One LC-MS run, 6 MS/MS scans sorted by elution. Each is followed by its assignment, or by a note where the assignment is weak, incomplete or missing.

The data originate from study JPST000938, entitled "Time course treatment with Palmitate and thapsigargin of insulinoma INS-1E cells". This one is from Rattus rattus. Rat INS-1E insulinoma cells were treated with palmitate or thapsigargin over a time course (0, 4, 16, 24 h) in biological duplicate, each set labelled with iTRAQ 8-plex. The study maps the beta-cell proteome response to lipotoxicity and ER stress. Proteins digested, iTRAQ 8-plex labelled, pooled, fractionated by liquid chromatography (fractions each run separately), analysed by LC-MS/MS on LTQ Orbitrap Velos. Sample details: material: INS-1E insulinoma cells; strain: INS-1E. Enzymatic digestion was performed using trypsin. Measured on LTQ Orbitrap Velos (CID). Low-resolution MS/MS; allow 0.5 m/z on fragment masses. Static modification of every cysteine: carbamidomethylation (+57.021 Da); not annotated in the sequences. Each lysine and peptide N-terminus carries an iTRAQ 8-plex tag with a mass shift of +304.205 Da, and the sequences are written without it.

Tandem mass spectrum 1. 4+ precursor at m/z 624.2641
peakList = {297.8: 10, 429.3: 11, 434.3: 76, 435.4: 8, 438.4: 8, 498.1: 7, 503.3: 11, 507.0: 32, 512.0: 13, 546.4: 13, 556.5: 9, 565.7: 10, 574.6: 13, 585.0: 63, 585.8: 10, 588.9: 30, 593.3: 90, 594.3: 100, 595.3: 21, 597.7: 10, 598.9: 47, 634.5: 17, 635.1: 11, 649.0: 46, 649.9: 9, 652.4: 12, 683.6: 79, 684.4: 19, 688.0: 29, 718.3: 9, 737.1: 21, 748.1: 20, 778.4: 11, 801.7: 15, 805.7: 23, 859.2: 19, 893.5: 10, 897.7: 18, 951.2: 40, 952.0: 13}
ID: ECPSDECGAGVFM[Dioxidation]GSHFDR
Confidence: uncertain, 40%
Close rivals: none close
Assigned peaks:
| m/z | ion |
|---|---|
| 594.3 | b2 |
| 434.3 | b1 |
| 951.2 | y17^2+ |
| 688.0 | y18^3+ |
| 595.3 | b2 M+1 |
| 737.1 | y13^2+ |
| 859.2 | y15^2+ |
| 634.5 | y17^3+ |
| 801.7 | y14^2+ |
| 778.4 | b4 |
| 893.5 | b5 |
| 718.3 | y6 |
| 435.4 | b1 M+1 |

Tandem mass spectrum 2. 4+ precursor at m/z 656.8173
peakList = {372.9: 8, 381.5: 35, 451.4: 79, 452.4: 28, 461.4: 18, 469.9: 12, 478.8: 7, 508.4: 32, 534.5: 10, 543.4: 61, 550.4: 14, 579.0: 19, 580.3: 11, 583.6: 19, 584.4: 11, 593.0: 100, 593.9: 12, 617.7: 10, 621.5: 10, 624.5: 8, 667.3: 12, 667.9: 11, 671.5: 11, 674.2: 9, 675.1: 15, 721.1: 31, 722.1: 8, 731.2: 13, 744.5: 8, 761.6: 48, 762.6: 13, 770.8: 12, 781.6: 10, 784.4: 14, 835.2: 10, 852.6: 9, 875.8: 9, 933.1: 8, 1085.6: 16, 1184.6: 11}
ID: no peptide assigned

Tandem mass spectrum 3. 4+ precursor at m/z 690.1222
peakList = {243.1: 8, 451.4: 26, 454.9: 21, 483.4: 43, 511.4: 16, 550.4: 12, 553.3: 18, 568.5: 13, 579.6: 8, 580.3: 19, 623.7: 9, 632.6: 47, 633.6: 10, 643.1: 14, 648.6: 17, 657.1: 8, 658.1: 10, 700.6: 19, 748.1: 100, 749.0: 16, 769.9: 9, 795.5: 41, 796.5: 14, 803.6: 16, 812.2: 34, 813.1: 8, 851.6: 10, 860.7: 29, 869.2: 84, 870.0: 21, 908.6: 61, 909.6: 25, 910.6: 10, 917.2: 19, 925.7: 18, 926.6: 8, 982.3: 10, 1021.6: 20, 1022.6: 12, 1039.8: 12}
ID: TM[Oxidation]LELLNQLD[Dehydrated]GFDSRGDVK
Confidence: uncertain, 45%
Close rivals: TM[Oxidation]LELLNQLDGFD[Dehydrated]SRGDVK - outside chance, 30%
Assigned peaks, assuming the first:
| m/z | ion |
|---|---|
| 748.1 | y11^2+ |
| 869.2 | y13^2+ |
| 908.6 | b5 |
| 632.6 | b8^2+ |
| 483.4 | y6^2+ |
| 795.5 | b4 |
| 812.2 | y12^2+ |
| 451.4 | y1 |
| 909.6 | b5 M+1 |
| 1021.6 | b6 |
| 553.3 | b2 |
| 925.7 | y14^2+ |
| 643.1 | y9^2+ |
| 796.5 | b4 M+1 |
| 568.5 | b7^2+ |
| 1022.6 | b6 M+1 |
| 550.4 | y2 |
| 982.3 | y15^2+ |
| 579.6 | y13^3+ |

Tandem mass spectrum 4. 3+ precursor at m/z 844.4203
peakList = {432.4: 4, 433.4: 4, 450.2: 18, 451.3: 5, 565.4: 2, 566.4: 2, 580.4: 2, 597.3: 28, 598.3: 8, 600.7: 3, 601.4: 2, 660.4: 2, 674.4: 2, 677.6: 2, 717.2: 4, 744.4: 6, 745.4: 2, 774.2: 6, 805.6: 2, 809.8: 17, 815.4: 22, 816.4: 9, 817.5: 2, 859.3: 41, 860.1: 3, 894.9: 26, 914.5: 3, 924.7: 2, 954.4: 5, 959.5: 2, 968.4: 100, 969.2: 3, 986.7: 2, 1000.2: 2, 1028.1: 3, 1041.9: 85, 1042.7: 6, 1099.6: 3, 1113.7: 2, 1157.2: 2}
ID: QTFIGHESDINAVAFFPNGY
Confidence: probable, 90%
Close rivals: none close
Termini: one end was not made by the enzyme
Assigned peaks:
| m/z | ion |
|---|---|
| 968.4 | b15^2+ |
| 1041.9 | b16^2+ |
| 859.3 | b13^2+ |
| 597.3 | y5 |
| 894.9 | b14^2+ |
| 815.4 | y7 |
| 450.2 | y4 |
| 809.8 | b12^2+ |
| 816.4 | y7 M+1 |
| 598.3 | y5 M+1 |
| 744.4 | y6 |
| 774.2 | b11^2+ |
| 451.3 | y4 M+1 |
| 717.2 | b10^2+ |
| 914.5 | y8 |
| 745.4 | y6 M+1 |
| 580.4 | y5-NH3 |

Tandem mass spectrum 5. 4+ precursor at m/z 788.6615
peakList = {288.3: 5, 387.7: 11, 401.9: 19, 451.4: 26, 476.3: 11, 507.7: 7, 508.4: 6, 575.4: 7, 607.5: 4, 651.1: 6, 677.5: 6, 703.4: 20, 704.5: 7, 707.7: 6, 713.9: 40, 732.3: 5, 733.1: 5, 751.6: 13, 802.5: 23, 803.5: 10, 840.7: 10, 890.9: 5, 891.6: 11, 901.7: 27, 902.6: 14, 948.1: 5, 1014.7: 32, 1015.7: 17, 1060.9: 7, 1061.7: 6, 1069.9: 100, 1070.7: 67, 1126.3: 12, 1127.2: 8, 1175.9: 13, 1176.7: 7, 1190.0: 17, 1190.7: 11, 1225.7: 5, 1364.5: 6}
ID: GNVQVVIPFLTESYSSSQDPPEK, carrying a sodium ion in place of a proton (+21.982 Da) at an undetermined site
Confidence: probable, 90%
Close rivals: none close
Assigned peaks:
| m/z | ion |
|---|---|
| 1069.9 | y16^2+ |
| 1014.7 | b7 |
| 901.7 | b6 |
| 451.4 | y1 |
| 802.5 | b5 |
| 703.4 | b4 |
| 401.9 | b5^2+ |
| 1015.7 | b7 M+1 |
| 1190.0 | b19^2+ |
| 902.6 | b6 M+1 |
| 1175.9 | y18^2+ |
| 1126.3 | y17^2+ |
| 476.3 | b2 |
| 387.7 | y4^2+ |
| 840.7 | y12^2+ |
| 803.5 | b5 M+1 |
| 704.5 | b4 M+1 |
| 575.4 | b3 |
| 677.5 | y3 |
| 890.9 | y13^2+ |
| 288.3 | b3^2+ |
| 732.3 | y10^2+ |
| 607.5 | y8^2+ |

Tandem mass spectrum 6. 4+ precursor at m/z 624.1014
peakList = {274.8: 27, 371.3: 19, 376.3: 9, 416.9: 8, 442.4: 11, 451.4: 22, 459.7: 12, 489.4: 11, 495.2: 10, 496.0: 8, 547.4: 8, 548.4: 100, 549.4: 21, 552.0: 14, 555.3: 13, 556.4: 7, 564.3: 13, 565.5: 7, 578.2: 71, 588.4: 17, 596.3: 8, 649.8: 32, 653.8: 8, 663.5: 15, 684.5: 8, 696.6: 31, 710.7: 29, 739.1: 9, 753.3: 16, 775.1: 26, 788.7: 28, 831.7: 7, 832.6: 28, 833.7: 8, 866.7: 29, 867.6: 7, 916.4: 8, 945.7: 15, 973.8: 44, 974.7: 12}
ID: ALVDELEWEIARVDPK at M+2
Confidence: probable, 90%
Close rivals: none close
Assigned peaks:
| m/z | ion |
|---|---|
| 548.4 | y2 |
| 832.6 | b5 |
| 274.8 | y2^2+ |
| 451.4 | y1 |
| 549.4 | y2 M+1 |
| 588.4 | b3 |
| 945.7 | b6 |
| 663.5 | y3 |
| 552.0 | y7^2+ |
| 489.4 | b2 |
| 376.3 | b1 |
| 833.7 | b5 M+1 |
| 416.9 | b5^2+ |